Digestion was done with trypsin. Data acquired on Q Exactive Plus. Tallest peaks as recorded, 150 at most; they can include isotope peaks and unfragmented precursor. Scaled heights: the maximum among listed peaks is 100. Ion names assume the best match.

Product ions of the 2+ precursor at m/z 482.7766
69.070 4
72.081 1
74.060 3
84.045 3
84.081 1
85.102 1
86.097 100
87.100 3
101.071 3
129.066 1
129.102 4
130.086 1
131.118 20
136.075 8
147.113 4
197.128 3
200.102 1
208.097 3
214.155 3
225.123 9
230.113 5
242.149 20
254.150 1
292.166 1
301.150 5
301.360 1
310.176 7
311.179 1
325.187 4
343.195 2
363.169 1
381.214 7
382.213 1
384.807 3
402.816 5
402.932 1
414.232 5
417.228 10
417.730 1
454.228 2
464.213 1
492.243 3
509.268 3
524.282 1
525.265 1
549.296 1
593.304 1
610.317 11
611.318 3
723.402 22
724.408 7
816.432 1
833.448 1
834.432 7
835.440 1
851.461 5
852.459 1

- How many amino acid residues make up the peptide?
  The peptide has 8 residues.

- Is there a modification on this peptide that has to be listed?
  The answer is no.

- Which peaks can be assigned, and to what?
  {"147.113": "y1 +K", "310.176": "y2 +Y", "381.214": "y3 +A", "509.268": "y4 +Q", "610.317": "y5 +T", "723.402": "y6 +I", "851.461": "y7 +Q", "242.149": "b2 +IQ", "129.102": "y1-H2O", "130.086": "y1-NH3", "292.166": "y2-H2O", "492.243": "y4-NH3", "833.448": "y7-H2O", "834.432": "y7-NH3", "417.228": "y7-H2O²⁺", "225.123": "b2-NH3", "214.155": "a2", "200.102": "internal-QA", "230.113": "internal-TQ", "301.150": "internal-TQA", "325.187": "internal-QIT-H2O", "343.195": "internal-QIT", "414.232": "internal-ITQA", "464.213": "internal-TQAY", "74.060": "imm(T)", "84.045": "imm(Q-NH3)", "84.081": "imm(K-NH3)", "86.097": "imm(L/I)", "101.071": "imm(Q)", "136.075": "imm(Y)", "87.100": "imm(L/I) M+1", "311.179": "y2 M+1", "382.213": "y3 M+1", "417.730": "y7-H2O²⁺ M+1", "611.318": "y5 M+1", "724.408": "y6 M+1", "835.440": "y7-NH3 M+1", "852.459": "y7 M+1"}

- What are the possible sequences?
  - IQITQAYK: 99%

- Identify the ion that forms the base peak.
  That peak, m/z 86.097, is imm(L/I): the immonium ion of leucine or isoleucine.

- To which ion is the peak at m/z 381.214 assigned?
  The peak at m/z 381.214 is the ion y3, which here means the last 3 residues (AYK), charge 1+.